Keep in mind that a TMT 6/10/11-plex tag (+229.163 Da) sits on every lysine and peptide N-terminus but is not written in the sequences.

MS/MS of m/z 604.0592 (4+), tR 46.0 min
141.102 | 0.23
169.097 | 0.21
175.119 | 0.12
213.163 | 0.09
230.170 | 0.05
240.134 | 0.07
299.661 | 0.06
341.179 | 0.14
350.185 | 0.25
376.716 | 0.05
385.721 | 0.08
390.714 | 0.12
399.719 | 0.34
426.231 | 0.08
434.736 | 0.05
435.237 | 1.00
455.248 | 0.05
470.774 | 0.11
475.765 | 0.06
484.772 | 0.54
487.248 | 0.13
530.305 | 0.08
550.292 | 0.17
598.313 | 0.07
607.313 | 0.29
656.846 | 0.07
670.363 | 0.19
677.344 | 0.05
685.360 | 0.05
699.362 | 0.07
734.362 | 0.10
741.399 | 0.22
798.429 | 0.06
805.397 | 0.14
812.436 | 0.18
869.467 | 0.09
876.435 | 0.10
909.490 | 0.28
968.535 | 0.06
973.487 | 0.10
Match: SGSHTVAVMNVGAPAAGM(+15.99)NAAVR - high
Monoisotopic mass: 2412.2205 Da
Precursor error: -5.3 ppm
Explained intensity: 94%
Bond coverage: 16 of 22
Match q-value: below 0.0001
From protein: ATP-dependent 6-phosphofructokinase, muscle type (PFKM, Q867C9)
Location: 398-420
Labelled peaks: b(7)^2+ 435.237 | b(8)^2+ 484.772 | b(6)^2+ 399.719 | b(10)^2+ 607.313 | y(10)-CH4SO 909.490 | b(5)^2+ 350.185 | internal AP-CO 141.102 | y(8)-CH4SO 741.399 | internal AP 169.097 | y(7)-CH4SO 670.363 | y(9)-CH4SO 812.436 | b(9)^2+ 550.292 | y(8) 805.397 | b(5)-H2O^2+ 341.179 | y(10)^2+ 487.248 | b(6)-H2O^2+ 390.714 | y(1) 175.119 | y(10) 973.487 | y(9) 876.435 | y(7) 734.362 | b(7) 869.467 | y(5) 530.305 | b(7)-H2O^2+ 426.231 | internal APA 240.134 | b(4) 598.313 | b(11)^2+ 656.846 | b(5) 699.362 | b(6) 798.429 | b(4)^2+ 299.661 | b(8) 968.535 | b(8)-H2O^2+ 475.765 | intact tag 230.170 | y(10)-CH4SO^2+ 455.248 | b(12)^2+ 685.360 | y(6) 677.344

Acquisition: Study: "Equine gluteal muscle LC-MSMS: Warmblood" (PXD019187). This one is from Equus caballus. Conditions of this sample: strain: Warmblood; material: gluteus medius muscle; mixed groups: myofibrillar myopathy and control horses in one TMT10 set; extract: RIPA buffer protein extract, tryptic peptides. Digest: trypsin. Source instrument: Q Exactive HF.